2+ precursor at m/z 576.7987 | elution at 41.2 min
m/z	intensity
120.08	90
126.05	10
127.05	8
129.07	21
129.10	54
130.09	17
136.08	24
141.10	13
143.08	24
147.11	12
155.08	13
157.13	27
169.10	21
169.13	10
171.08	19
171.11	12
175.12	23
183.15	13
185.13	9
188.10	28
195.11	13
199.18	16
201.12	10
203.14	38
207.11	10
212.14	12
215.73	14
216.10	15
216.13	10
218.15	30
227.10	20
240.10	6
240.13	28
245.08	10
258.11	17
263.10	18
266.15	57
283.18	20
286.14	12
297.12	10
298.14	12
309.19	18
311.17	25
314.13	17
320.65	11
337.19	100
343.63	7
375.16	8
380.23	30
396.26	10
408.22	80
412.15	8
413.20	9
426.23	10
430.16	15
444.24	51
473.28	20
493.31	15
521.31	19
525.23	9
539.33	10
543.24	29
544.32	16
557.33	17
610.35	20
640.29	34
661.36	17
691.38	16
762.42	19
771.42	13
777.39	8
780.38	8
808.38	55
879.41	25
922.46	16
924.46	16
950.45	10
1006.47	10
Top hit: IGDEGAPPAAALA (confidence 0.90)
Mods: none
Elemental formula: C50H81N13O18
Monoisotopic mass: 1151.5823 Da
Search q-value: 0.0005
From protein: SnoaL-like domain-containing protein (AFUA_4G09280, Q4WPH5)
Measured neutral mass: 1151.583 Da
Order not shown by the fragments: I1-G2, E4-A6, P8-A9, L12-A13
Peak assignments: 808.38: b9 | 203.14: y2 | 640.29: b7 | 543.24: b6 | 879.41: b10 | 610.35: y7 | 922.46: a11 | 171.11: b2 | 286.14: b3 | 950.45: b11 | 525.23: b6-18 | 185.13: y2-18

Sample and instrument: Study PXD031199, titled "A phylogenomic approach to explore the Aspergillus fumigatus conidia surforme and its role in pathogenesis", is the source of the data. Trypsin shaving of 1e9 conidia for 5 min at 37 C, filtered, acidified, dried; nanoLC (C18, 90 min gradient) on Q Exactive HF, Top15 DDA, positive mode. Sample conditions: material: conidial surface peptides (trypsin shaving); medium: potato dextrose agar. Proteolytic enzyme: trypsin. The instrument used was Q Exactive HF.